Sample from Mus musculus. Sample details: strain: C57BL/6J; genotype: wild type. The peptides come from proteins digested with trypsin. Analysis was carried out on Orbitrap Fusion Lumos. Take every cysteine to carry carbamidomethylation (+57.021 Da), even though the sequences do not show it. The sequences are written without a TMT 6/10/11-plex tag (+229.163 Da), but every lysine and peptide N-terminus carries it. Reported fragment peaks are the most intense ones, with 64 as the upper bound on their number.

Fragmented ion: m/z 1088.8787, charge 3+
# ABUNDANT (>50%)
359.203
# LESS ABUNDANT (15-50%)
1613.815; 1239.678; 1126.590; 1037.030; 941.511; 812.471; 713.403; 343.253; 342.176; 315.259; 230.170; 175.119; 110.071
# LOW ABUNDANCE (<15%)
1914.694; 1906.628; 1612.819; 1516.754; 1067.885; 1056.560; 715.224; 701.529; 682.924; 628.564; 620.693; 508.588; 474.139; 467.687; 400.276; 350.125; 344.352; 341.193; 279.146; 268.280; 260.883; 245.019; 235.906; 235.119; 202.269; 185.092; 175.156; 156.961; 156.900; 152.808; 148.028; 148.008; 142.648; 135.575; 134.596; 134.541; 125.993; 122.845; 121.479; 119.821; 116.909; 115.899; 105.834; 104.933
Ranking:
1) IGPSEVENALM[Oxidation]EHPAVSETAVISSPDPSR (confidence 90%)
Precursor error: -1.2 ppm; Explained intensity: 52%; Bond coverage: 10 of 28; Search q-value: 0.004; Species: Mus musculus; Measured neutral mass: 3263.614 Da; Residues whose order the peaks leave open: P3-E5, N8-A9, M11-H13, P14-D26, P27-S28
Annotated peaks: [(359.203, "y(3)"), (110.071, "Imm-H"), (713.403, "b(5)"), (230.170, "whole tag"), (175.119, "y(1)"), (941.511, "b(7)"), (812.471, "b(6)"), (342.176, "y(3)-NH3"), (343.253, "b(1)"), (1239.678, "b(10)"), (315.259, "a(1)"), (1126.590, "b(9)"), (1612.819, "y(16)"), (400.276, "b(2)"), (341.193, "y(3)-H2O"), (235.119, "int. HP"), (185.092, "int. PS")]